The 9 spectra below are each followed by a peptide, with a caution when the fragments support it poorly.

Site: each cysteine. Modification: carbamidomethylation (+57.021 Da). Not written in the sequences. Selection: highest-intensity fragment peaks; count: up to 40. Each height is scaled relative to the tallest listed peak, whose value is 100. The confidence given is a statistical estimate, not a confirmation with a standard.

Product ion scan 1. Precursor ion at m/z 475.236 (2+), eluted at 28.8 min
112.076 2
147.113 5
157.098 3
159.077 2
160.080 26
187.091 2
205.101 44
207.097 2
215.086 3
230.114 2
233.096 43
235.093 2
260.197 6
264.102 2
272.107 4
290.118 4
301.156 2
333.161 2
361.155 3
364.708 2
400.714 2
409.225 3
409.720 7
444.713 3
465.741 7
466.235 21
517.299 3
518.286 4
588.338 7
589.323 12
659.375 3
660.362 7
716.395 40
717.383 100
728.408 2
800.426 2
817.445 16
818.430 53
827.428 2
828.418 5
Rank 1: MTGAAEQ[Deamidated]IK
Chance of being right: 99%
Competing matches: none in contention
Molecular formula: C39H68N10O15S
Neutral mass: 948.457 Da
Order not shown by the fragments: E6-Q7
Interpreted peaks:
y7 717.383
y8 818.430
a2 205.101
b2 233.096
precursor-18(2+) 466.235
y5 589.323
y8(2+) 409.720
y6 660.362
y2 260.197
y1 147.113
b3-18 272.107
y4 518.286
b3 290.118
b4 361.155
b2-18 215.086
internal-TGA 230.114
y8-18(2+) 400.714
y8-18 800.426
internal-TG 159.077
a4 333.161

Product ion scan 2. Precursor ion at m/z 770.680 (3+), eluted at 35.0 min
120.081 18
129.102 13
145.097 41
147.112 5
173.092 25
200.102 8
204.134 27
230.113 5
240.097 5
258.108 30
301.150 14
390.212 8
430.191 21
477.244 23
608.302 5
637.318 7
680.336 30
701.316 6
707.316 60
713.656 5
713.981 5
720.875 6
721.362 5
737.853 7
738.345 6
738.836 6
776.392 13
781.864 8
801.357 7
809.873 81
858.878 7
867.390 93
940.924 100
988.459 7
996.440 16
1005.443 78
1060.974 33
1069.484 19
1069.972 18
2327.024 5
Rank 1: TAQEFDGSDSGARPDEAVSWGK
Chance of being right: 99%
Competing matches: none in contention
Molecular formula: C97H144N28O38
Protein match: Deoxyhypusine synthase (DHPS, P49366)
Position in protein: 308-329
Neutral mass: 2309.018 Da
Order not shown by the fragments: T1-A2, G7-S8, S10-G11, A12-D15, E16-V18
Interpreted peaks:
y18(2+) 940.924
y17(2+) 867.390
y16(2+) 809.873
y19(2+) 1005.443
a2 145.097
y13(2+) 680.336
internal-QE 258.108
y2 204.134
b2 173.092
y4 477.244
b4 430.191
y20(2+) 1069.484
imm(F) 120.081
y19-18(2+) 996.440
b3 301.150
y7 776.392
y1-18 129.102
y3 390.212
internal-AQ 200.102
y17-17(2+) 858.878
y14(2+) 737.853
y16-17(2+) 801.357
y1 147.112
internal-QE-18 240.097
y11(2+) 608.302
internal-QE-28 230.113

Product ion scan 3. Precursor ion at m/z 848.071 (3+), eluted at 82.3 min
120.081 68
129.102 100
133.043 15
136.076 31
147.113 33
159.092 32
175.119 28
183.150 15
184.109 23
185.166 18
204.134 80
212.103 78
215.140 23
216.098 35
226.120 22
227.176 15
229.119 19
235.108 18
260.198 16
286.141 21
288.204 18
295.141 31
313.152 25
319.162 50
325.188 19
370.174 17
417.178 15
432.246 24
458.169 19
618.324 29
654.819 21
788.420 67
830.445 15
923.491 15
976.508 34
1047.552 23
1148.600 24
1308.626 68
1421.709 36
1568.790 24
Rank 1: AGPNTNGSQFFICTAKTEWLDGK
Chance of being right: 99%
Competing matches: none in contention
Molecular formula: C112H168N30O36S
Neutral mass: 2541.191 Da
Order not shown by the fragments: A1-P3, N4-F10, K16-E18
Interpreted peaks:
y1-18 129.102
y2 204.134
internal-PN 212.103
y11 1308.626
imm(F) 120.081
y3 319.162
y12 1421.709
internal-NT 216.098
y8 976.508
y1 147.113
imm(W) 159.092
internal-PNT-18 295.141
y5 618.324
internal-PNT 313.152
y4 432.246
y13 1568.790
y10 1148.600
internal-PN-28 184.109
y9 1047.552
b3 226.120
y11(2+) 654.819
internal-LDG 286.141
internal-LD 229.119
internal-GPNT 370.174
imm(C(cam)) 133.043
internal-TEW 417.178

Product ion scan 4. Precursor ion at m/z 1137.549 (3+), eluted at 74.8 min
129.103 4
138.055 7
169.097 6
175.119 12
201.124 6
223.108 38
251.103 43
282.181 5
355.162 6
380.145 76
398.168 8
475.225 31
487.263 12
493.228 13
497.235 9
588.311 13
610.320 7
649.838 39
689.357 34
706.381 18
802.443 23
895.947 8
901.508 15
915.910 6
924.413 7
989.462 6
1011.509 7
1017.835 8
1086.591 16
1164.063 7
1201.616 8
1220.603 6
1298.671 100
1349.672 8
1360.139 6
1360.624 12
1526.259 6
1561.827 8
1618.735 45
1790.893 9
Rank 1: [Acetyl]-EQEMATVASSSSLEKSYELPDGQVITIGNER
Chance of being right: 90%
Competing matches: none in contention
Molecular formula: C143H232N38O56S
Protein match: POTE ankyrin domain family member F (POTEF, A5A3E0)
Position in protein: 924-954
Neutral mass: 3409.625 Da
Order not shown by the fragments: E1-K15, S16-E18, G22-Q23, G28-E30
Interpreted peaks:
y12 1298.671
internal-SYE 380.145
internal-SY 251.103
y12(2+) 649.838
internal-SY-28 223.108
y6 689.357
y4 475.225
y7 802.443
y13(2+) 706.381
y10 1086.591
y8 901.508
internal-SYEL 493.228
y5 588.311
y1 175.119
internal-PDGQV 497.235
y16 1790.893
y11 1201.616
y16(2+) 895.947
internal-PDGQ 398.168
internal-PDGQVI 610.320
internal-TV 201.124

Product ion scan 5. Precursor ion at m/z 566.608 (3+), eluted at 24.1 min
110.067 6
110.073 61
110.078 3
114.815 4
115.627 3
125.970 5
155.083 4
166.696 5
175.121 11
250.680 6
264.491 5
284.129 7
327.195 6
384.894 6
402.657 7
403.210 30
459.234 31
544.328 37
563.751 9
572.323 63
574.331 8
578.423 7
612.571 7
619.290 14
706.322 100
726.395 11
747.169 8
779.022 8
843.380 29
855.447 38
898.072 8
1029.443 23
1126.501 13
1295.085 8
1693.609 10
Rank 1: RSAGSIPGEHSTDNNR
Chance of being right: 99%
Competing matches: none in contention
Molecular formula: C66H108N26O27
Protein match: Proto-oncogene c-Rel (REL, Q04864)
Position in protein: 30-45
Neutral mass: 1696.802 Da
Order not shown by the fragments: R1-S5, T12-D13
Interpreted peaks:
y6 706.322
b6 572.323
imm(H) 110.073
b9 855.447
a6 544.328
b5 459.234
y3 403.210
y7 843.380
y9 1029.443
y5 619.290
y10 1126.501
y1 175.121
b8 726.395
y10(2+) 563.751
internal-PGE 284.129
internal-PG 155.083

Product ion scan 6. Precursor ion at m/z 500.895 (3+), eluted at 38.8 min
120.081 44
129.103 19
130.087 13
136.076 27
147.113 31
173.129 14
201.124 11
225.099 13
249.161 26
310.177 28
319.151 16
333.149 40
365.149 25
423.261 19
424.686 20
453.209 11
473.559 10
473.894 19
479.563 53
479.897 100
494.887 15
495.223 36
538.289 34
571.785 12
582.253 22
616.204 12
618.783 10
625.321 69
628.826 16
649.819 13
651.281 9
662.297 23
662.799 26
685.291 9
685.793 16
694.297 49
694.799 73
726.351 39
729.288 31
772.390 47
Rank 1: ISHDEM[Oxidation]FSDIYK
Chance of being right: 99%
Competing matches: none in contention
Molecular formula: C66H97N15O23S
Protein match: Translationally-controlled tumor protein (TPT1, P13693)
Position in protein: 8-19
Neutral mass: 1499.663 Da
Order not shown by the fragments: H3-D4
Interpreted peaks:
y11(2+)+i 694.799
y5 625.321
precursor-64(3+) 479.563
y11(2+) 694.297
y6 772.390
imm(F) 120.081
precursor-17(3+) 495.223
y4 538.289
y1 147.113
b6 729.288
y2 310.177
imm(Y) 136.076
y11-64(2+)+i 662.799
b6(2+) 365.149
y11-64(2+) 662.297
b5 582.253
y3 423.261
y1-18 129.103
precursor-18(3+) 494.887
a2 173.129
internal-SH 225.099
y1-17 130.087
b2 201.124
b4 453.209
y11-18(2+) 685.291

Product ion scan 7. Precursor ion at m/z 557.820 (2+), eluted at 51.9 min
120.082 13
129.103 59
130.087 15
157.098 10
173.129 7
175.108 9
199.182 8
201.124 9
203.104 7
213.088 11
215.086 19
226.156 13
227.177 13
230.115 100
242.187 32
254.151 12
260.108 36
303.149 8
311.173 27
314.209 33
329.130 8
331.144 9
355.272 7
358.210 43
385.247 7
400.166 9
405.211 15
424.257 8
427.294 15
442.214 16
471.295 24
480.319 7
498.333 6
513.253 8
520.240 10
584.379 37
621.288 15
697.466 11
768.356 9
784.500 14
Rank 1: AGMASIILKPN
Chance of being right: 99%
Competing matches: none in contention
Molecular formula: C49H87N13O14S
Protein match: Long-chain fatty acid transport protein 6 (SLC27A6, Q9Y2P4)
Position in protein: 523-533
Neutral mass: 1113.625 Da
Order not shown by the fragments: A1-M3, P10-N11
Interpreted peaks:
y2 230.115
y3 358.210
y5 584.379
b3 260.108
internal-SII 314.209
internal-LK 242.187
y4 471.295
internal-SIIL 427.294
y7 784.500
internal-KP 226.156
internal-II 227.177
y2-17 213.088
y6 697.466
b4 331.144
internal-SI 201.124
b5-18 400.166
internal-II-28 199.182
a4 303.149
b6-18 513.253
internal-ILK 355.272
internal-SI-28 173.129
internal-ASII 385.247

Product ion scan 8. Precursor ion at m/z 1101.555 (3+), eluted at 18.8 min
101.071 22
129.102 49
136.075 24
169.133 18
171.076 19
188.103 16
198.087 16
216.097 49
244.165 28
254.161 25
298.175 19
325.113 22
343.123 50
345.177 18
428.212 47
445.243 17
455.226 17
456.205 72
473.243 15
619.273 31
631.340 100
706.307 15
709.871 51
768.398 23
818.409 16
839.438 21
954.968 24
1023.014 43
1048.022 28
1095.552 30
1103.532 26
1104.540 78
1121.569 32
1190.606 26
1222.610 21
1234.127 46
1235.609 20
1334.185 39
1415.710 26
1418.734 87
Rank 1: QSSGLYSLSSVVTVPSSSLGTKTYTCNVDHK
Chance of being right: 60%
Competing matches: none in contention
Neutral mass: 3301.643 Da
Interpreted peaks:
b4-17 343.123
b2 216.097
y1-18 129.102
y23(2+) 1234.127
y25(2+) 1334.185
b6-17 619.273
precursor-18(3+) 1095.552
y19(2+) 1048.022
y22(2+) 1190.606
y26(2+) 1415.710
imm(Y) 136.075
a1 101.071
a5 445.243
b5-18 455.226
b2-18 198.087
b8-18 818.409
a2 188.103
b7-17 706.307
b5 473.243

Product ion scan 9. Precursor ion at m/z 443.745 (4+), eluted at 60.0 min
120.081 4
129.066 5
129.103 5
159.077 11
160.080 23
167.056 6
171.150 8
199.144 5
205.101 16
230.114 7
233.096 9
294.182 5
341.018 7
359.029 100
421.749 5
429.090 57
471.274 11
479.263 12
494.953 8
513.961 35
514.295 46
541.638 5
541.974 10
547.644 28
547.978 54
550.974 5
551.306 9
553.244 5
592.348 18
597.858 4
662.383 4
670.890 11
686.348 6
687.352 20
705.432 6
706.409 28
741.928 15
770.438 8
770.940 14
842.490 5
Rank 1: MTGAAEQIKHILANFK
Chance of being right: 99%
Competing matches: none in contention
Molecular formula: C79H130N22O22S
Neutral mass: 1770.951 Da
Order not shown by the fragments: E6-K9, A13-N14, F15-K16
Interpreted peaks:
y15(3+)+i 547.978
y14(3+)+i 514.295
y14(3+) 513.961
y12(2+) 706.409
y15(3+) 547.644
y5 592.348
a2 205.101
y13(2+) 741.928
y14(2+)+i 770.940
y4 479.263
y11(2+) 670.890
y12(3+) 471.274
b2 233.096
y14(2+) 770.438
y13(3+) 494.953
internal-TGA 230.114
y6 705.432
y7 842.490
y7(2+) 421.749
y2 294.182
y1-18 129.103
y10-17(2+) 597.858
y11-17(2+) 662.383
imm(F) 120.081

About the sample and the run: Organism of origin: Homo sapiens. Fragmentation method: HCD.